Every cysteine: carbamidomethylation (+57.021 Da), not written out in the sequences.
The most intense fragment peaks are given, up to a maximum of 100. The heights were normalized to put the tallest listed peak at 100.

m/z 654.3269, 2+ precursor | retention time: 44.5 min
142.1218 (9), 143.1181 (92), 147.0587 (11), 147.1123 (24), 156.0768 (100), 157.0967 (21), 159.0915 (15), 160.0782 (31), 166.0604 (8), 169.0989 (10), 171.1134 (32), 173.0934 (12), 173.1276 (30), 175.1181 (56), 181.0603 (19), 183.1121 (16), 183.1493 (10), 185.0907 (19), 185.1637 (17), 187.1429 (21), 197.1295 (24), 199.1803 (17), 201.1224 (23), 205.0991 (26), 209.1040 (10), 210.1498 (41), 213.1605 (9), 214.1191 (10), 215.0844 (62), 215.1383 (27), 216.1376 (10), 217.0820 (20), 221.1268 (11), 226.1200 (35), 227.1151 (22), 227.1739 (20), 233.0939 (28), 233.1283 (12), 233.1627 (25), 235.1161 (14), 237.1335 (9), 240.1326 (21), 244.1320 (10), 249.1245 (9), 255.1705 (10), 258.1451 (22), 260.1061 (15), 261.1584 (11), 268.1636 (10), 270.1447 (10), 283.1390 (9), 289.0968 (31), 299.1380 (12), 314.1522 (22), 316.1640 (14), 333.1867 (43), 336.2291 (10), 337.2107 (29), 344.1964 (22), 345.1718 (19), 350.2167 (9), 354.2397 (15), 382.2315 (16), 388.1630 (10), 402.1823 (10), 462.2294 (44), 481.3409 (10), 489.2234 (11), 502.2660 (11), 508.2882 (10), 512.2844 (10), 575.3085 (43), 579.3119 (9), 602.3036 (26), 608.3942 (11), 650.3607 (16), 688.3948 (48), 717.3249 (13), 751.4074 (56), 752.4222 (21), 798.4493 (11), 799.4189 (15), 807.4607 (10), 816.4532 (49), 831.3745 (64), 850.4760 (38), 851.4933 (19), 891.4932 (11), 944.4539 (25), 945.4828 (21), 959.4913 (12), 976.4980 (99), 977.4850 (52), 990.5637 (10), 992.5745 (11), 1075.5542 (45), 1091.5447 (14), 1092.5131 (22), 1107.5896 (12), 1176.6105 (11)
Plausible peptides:
* MTVCQLIEGTR: confident
Modified residues: only the fixed ones
Molecular formula: C53H94N16O18S2
Calculated mass: 1306.6373 Da
Precursor mass error: +1.5 ppm
Intensity explained: 23%
Bond coverage: 8 of 10
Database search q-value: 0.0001
Residues whose order the peaks leave open: V3-C4, G9-T10
Marked peaks:
215.08: b(2)-18
175.12: y(1)
816.45: y(7)
688.39: y(6)
1075.55: y(9)
462.23: y(4)
333.19: y(3)
575.31: y(5)
233.09: b(2)
205.10: a(2)
314.15: b(3)-18
799.42: y(7)-17
316.16: y(3)-17
1176.61: y(10)
798.45: y(7)-18
388.16: internal-VCQ
Apparently also in the isolation window: LTFINDLCGPR (2+), giving b(2) 215.14, y(4) 489.22, y(5) 602.30, y(7) 831.37, y(8) 944.45

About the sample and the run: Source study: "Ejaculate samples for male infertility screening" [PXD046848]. This sample is of Homo sapiens origin. Sample conditions: material: seminal plasma; clinical group: healthy normozoospermic fertile. Digest: trypsin. Instrument for these spectra: Q Exactive HF.